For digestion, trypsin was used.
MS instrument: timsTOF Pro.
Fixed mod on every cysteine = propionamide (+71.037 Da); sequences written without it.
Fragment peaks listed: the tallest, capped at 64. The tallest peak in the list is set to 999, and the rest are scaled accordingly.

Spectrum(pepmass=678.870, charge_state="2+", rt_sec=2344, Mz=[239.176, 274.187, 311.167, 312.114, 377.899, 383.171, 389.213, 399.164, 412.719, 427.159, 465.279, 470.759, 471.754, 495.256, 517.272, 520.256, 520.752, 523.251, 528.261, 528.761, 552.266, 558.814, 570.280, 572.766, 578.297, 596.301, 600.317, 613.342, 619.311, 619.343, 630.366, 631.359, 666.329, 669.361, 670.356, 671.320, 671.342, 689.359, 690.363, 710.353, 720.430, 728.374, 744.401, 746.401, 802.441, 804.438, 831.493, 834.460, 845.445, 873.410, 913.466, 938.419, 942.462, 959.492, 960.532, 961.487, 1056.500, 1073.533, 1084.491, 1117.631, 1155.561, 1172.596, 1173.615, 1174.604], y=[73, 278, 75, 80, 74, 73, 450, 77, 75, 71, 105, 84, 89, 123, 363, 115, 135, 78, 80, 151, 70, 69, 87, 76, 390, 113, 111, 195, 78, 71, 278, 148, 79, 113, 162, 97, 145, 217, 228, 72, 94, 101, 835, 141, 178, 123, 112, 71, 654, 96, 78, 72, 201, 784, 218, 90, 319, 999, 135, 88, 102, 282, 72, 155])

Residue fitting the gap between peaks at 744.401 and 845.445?
The distance between the peaks is 101.044, which fits the residue mass of threonine (T), 101.048.

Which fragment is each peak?
274.187 [y2] | 389.213 [y3] | 517.272 [y4] | 744.401 [y6] | 845.445 [y7] | 959.492 [y8] | 1073.533 [y9] | 1172.596 [y10] | 942.462 [y8-NH3] | 1056.500 [y9-NH3] | 528.261 [y9-H2O 2+] | 528.761 [y9-NH3 2+] | 1155.561 [y10-NH3] | 578.297 [y10-NH3 2+] | 495.256 [b5-NH3] | 596.301 [b6-NH3] | 710.353 [b7-NH3] | 670.356 [precursor-NH3 2+]

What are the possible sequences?
- LAVNNTNLQDVR: 0.99

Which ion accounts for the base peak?
mz=1073.533; ion=y9; description=the last 9 residues (NNTNLQDVR), charge 1+